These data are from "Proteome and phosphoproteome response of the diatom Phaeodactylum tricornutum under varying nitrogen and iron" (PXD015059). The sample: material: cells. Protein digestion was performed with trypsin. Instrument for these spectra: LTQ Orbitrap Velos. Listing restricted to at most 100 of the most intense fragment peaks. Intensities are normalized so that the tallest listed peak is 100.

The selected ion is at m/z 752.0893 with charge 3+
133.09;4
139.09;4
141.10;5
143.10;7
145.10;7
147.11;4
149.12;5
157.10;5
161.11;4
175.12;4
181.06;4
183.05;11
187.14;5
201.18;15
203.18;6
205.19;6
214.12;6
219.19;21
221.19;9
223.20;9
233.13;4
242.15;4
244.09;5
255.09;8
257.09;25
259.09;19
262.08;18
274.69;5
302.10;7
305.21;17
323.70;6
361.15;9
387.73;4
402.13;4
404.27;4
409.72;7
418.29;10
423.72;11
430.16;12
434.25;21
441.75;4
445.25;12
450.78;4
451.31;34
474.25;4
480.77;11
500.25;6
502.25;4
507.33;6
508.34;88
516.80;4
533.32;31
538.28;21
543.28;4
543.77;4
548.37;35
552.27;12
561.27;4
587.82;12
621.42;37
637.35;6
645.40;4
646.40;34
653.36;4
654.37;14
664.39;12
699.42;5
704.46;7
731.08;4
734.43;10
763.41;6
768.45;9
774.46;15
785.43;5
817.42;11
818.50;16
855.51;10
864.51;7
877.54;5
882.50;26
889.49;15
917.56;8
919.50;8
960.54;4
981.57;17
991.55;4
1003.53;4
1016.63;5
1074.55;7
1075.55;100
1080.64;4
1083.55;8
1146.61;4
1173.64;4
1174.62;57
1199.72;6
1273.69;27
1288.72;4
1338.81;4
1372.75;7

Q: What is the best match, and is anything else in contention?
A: {"(itraq8)-EVIQDADVVVNM(ox)IGK(itraq8)": "99%"}

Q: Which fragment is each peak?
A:
242.15	internal IQ
244.09	internal QD
262.08	internal NM(ox)
302.10	internal DAD
305.21	intact tag
361.15	internal VNM(ox)
430.16	internal QDAD
434.25	b1
441.75	y5²⁺
451.31	y1
508.34	y2
533.32	b2
621.42	y3
646.40	b3
768.45	y4
774.46	b4
818.50	y5-CH4SO
882.50	y5
889.49	b5
917.56	y6-CH4SO
960.54	b6
981.57	y6
1016.63	y7-CH4SO
1075.55	b7
1080.64	y7
1174.62	b8
1273.69	b9
1372.75	b10